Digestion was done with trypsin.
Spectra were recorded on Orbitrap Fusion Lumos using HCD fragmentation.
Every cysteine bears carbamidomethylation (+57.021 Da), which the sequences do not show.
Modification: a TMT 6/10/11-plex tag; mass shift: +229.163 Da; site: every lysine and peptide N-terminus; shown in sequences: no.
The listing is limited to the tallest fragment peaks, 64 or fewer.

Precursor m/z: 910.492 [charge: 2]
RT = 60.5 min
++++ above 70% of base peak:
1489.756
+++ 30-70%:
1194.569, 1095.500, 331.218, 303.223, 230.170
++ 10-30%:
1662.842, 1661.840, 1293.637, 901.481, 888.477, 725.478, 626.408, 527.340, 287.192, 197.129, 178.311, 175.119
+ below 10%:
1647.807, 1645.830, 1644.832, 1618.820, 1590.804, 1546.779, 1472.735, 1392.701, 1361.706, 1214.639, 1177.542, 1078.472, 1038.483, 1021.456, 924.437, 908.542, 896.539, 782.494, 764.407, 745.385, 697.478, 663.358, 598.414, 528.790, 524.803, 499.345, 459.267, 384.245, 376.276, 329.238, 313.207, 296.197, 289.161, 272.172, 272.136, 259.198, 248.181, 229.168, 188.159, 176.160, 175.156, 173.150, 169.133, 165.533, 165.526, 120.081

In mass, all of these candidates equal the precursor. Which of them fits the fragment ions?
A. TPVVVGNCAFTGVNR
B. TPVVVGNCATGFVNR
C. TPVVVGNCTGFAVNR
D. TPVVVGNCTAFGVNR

Result: C, TPVVVGNCTGFAVNR. Compare the matched b and y ions: 18 for A, 18 for B, 21 for C and 19 for D.

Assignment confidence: confident, 99%
Matched peaks:
120.081	Imm-F
169.133	internal-PV-CO
175.119	y1
197.129	internal-PV
230.170	tag ion
272.136	y2-NH3
289.161	y2
296.197	internal-PVV
303.223	a1
331.218	b1
459.267	y4
499.345	a3
527.340	b3
598.414	a4
626.408	b4
663.358	y6
697.478	a5
725.478	b5
745.385	y14(2+)
764.407	y7
782.494	b6
896.539	b7
901.481	precursor-H2O(2+)
924.437	y8
1021.456	y9-NH3
1038.483	y9
1078.472	y10-NH3
1095.500	y10
1177.542	y11-NH3
1194.569	y11
1214.639	b10
1293.637	y12
1361.706	b11
1392.701	y13
1472.735	y14-NH3
1489.756	y14